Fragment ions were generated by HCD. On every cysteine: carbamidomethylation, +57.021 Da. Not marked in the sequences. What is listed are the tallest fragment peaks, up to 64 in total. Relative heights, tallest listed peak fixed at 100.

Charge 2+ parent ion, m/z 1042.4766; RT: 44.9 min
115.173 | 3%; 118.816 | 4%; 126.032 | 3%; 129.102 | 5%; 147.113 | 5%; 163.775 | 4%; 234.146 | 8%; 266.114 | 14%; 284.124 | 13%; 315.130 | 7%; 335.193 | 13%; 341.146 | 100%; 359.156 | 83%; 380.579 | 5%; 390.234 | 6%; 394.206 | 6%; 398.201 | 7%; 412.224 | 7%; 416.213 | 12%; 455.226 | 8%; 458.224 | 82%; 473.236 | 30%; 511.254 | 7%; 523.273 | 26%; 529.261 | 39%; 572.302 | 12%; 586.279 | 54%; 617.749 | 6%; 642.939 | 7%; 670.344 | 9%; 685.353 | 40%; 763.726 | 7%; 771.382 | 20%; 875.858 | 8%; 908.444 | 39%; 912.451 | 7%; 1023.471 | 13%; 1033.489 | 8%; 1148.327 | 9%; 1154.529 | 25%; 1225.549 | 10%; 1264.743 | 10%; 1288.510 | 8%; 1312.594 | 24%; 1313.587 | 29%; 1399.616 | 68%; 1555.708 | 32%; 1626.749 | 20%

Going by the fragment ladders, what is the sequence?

Since the precursor at m/z 1042.4766 has charge 2+, its neutral mass is 2082.939 Da.

y fragments, read from the C-terminus, starting with one water and one proton (19.018):
y1 147.113: +128.095 = K
y2 234.146: +87.033 = S
y3 335.193: +101.047 = T
y5 523.273: +188.080 = a gap consistent with G + M, or S + T
y6 670.344: +147.071 = F
y7 771.382: +101.038 = T
y8 908.444: +137.062 = H
y9 1023.471: +115.027 = D
y10 1154.529: +131.058 = M
y11 1225.549: +71.020 = A
y12 1312.594: +87.045 = S
y13 1399.616: +87.022 = S
y? 1555.708: +156.092 = a gap consistent with R, or G + V
y? 1626.749: +71.041 = A
The gap from the last y ion to the whole peptide (MH+) is 457.20, which corresponds to a gap (residues unknown)

b series from the N-terminal end, starting value H+ (1.007):
b? 359.156: +358.149 = a gap (residues unknown)
b? 458.224: +99.068 = V
b? 529.261: +71.037 = A
b? 586.279: +57.018 = G
b? 685.353: +99.074 = V
b? 1313.587: +628.234 = a gap (residues unknown)

These singly charged ions give only part of the sequence: <gap 358.149>VAGVSSAMDHTF<gap 188.080>TSK.

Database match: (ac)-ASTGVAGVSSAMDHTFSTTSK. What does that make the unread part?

(ac)-ASTG weighs 358.149, for the gap of 358.149.
ST weighs 188.080, for the gap of 188.080.
Its calculated mass is 2082.953 Da, and the precursor gives 2082.939.

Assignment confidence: 90%
Assigned peaks:
147.113: y1
234.146: y2
335.193: y3
523.273: y5
670.344: y6
771.382: y7
908.444: y8
1023.471: y9
1154.529: y10
1225.549: y11
1312.594: y12
1399.616: y13
1555.708: y15
1626.749: y16
359.156: b4
458.224: b5
529.261: b6
586.279: b7
685.353: b8
1313.587: b14
129.102: y1-H2O
284.124: b3-H2O
341.146: b4-H2O
511.254: b6-H2O
912.451: b11-H2O
1033.489: precursor-H2O++